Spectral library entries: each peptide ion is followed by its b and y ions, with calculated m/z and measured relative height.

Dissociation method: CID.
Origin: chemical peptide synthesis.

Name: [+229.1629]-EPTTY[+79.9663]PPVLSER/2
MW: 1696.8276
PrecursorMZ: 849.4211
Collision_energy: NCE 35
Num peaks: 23
304.1616 3 y2
359.2128 100 b1
391.1936 11 y3
456.2656 3 b2
504.2776 44 y4
557.3132 13 b3
571.2681 2 y9++
603.3461 3 y5
621.7919 1 y10++
658.3609 8 b4
670.3183 15 y11++
700.3988 4 y6
797.4516 62 y7
901.3906 26 b5
998.4434 1 b6
1040.4812 12 y8
1095.4961 1 b7
1141.5289 14 y9
1194.5646 36 b8
1242.5765 13 y10
1307.6486 18 b9
1339.6294 98 y11
1523.7233 8 b11

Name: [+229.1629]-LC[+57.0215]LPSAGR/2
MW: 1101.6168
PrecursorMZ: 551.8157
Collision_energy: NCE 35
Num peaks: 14
175.1190 10 y1
232.1404 2 y2
303.1775 3 y3
343.2543 37 b1
390.2096 3 y4
487.2623 54 y5
503.2849 65 b2
600.3464 25 y6
616.3690 91 b3
713.4218 4 b4
760.3770 100 y7
800.4538 32 b5
871.4909 34 b6
928.5123 38 b7

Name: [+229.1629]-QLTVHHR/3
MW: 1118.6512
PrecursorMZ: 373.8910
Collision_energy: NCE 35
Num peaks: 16
156.5926 6 y2++
175.1190 67 y1
225.1220 86 y3++
274.6562 33 y4++
312.1779 86 y2
325.1801 19 y5++
358.2288 50 b1
404.7476 31 b5++
449.2368 100 y3
471.3128 36 b2
473.2770 100 b6++
548.3052 36 y4
572.3605 53 b3
649.3528 6 y5
671.4290 47 b4
808.4879 17 b5

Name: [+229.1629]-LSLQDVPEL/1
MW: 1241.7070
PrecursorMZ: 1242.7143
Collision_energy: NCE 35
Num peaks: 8
430.2863 2 b2
543.3704 4 b3
671.4290 7 b4
786.4559 100 b5
885.5243 87 b6
900.4673 6 y8
982.5771 2 b7
1111.6196 20 b8

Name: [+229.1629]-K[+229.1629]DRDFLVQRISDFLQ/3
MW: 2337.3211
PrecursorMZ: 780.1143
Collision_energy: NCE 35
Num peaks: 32
294.2177 4 b1++
351.7312 15 b2++
407.2289 4 y3
429.7817 15 b3++
487.2952 41 b4++
553.3036 4 y9++
560.8294 4 b5++
587.4281 15 b1
609.2878 7 y5
617.3714 19 b6++
666.9056 19 b7++
683.3799 11 y11++
702.4550 48 b2
722.3719 70 y6
730.9349 100 b8++
740.8934 11 y12++
808.9855 7 b9++
818.9439 59 y13++
858.5562 7 b3
865.5275 4 b10++
876.4574 7 y14++
878.4730 7 y7
909.0435 11 b11++
966.5570 26 b12++
973.5831 11 b4
1006.5316 7 y8
1040.0912 26 b13++
1096.6332 37 b14++
1105.6000 11 y9
1218.6841 4 y10
1365.7526 26 y11
1480.7794 4 y12

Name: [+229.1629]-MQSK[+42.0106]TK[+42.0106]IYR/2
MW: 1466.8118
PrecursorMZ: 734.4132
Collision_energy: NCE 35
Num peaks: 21
338.1823 14 y2
361.2107 46 b1
361.7134 6 y5++
424.2309 3 b5++
451.2664 12 y3
489.2693 43 b2
490.2822 7 y7++
509.2837 7 b6++
565.8257 3 b7++
576.3013 17 b3
621.3719 22 y4
647.3574 2 b8++
722.4196 28 y5
746.4068 33 b4
847.4545 52 b5
892.5251 30 y6
979.5571 76 y7
1017.5601 64 b6
1107.6157 100 y8
1130.6440 69 b7
1293.7074 34 b8